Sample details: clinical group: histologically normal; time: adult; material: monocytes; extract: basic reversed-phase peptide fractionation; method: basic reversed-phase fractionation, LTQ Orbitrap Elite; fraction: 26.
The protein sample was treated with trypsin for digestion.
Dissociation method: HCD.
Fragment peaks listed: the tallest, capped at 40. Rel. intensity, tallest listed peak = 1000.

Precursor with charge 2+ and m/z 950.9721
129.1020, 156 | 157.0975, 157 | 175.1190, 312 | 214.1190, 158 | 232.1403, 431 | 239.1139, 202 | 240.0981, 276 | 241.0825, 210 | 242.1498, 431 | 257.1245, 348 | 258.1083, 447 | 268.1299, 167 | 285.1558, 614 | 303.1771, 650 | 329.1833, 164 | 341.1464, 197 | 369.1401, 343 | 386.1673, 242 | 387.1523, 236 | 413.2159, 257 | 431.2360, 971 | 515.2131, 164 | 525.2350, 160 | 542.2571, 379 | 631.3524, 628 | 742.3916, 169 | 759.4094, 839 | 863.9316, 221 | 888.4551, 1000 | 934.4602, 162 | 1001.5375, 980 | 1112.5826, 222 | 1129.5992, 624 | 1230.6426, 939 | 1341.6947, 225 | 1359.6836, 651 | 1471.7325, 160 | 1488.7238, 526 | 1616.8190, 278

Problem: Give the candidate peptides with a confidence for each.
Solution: (carb)-LQQEETQLEQSIQAGR
Confidence in the match: 99%

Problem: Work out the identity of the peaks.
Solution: y1 175.1190 | y2 232.1403 | y3 303.1771 | y4 431.2360 | y6 631.3524 | y7 759.4094 | y8 888.4551 | y9 1001.5375 | y10 1129.5992 | y11 1230.6426 | y12 1359.6836 | y13 1488.7238 | b1 157.0975 | b2 285.1558 | b3 413.2159 | b4 542.2571 | y7-NH3 742.3916 | b2-NH3 268.1299 | b4-NH3 525.2350 | a1 129.1020 | int QE-H2O 240.0981 | int QL 242.1498 | int QQ 257.1245 | int QE 258.1083 | int QSI 329.1833 | int QEE-H2O 369.1401 | int QQE 386.1673 | int QEE 387.1523 | int QQEE 515.2131

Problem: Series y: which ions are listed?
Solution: y1, y2, y3, y4, y6, y7, y8, y9, y10, y11, y12 and y13.

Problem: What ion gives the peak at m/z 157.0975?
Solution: For m/z 157.0975, the assignment is b1: the first residue (L), charge 1+.

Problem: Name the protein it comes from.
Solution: Epidermal growth factor receptor substrate 15-like 1 (EPS15L1, Q9UBC2), residues 508 to 523.